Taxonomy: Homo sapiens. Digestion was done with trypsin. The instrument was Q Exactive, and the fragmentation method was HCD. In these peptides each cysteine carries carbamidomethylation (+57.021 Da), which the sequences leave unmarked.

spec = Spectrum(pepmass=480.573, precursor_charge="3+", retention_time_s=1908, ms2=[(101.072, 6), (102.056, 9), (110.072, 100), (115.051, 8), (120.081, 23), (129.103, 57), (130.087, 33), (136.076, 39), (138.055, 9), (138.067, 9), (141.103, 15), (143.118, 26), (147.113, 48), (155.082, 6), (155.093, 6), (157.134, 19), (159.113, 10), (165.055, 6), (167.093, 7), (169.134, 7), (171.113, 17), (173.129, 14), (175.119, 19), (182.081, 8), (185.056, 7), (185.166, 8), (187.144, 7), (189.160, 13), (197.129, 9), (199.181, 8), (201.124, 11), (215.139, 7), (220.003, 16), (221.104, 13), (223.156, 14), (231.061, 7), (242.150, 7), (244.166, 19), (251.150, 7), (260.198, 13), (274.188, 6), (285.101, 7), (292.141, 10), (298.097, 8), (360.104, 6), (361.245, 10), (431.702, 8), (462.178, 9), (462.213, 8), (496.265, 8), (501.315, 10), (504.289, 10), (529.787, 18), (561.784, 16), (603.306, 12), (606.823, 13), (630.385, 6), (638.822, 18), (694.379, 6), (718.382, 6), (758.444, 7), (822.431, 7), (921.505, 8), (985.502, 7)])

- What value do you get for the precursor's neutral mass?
  The value is 1438.697 Da, the product of (m/z − 1.00728) and 3.

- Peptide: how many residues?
  Number of residues: 12.

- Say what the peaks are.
  101.072 is imm(Q), 110.072 is imm(H), 129.103 is y1-18, 130.087 is y1-17, 136.076 is imm(Y), 143.118 is a2, 147.113 is y1, 171.113 is b2, 260.198 is y2, 361.245 is y3, 529.787 is y9-64(2+), 561.784 is y9(2+), 630.385 is y6-64, 694.379 is y6, 758.444 is y7-64, 822.431 is y7, 921.505 is y8-64, 985.502 is y8

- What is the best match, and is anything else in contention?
  VAM[Oxidation]HYQM[Oxidation]SVTLK
Probability correct: 99%

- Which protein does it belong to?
  Protein jagunal homolog 1 (JAGN1, Q8N5M9), residues 23 to 34.

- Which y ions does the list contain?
  y1, y2, y3, y6, y7, y8 and y9.

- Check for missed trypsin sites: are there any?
  The peptide contains none.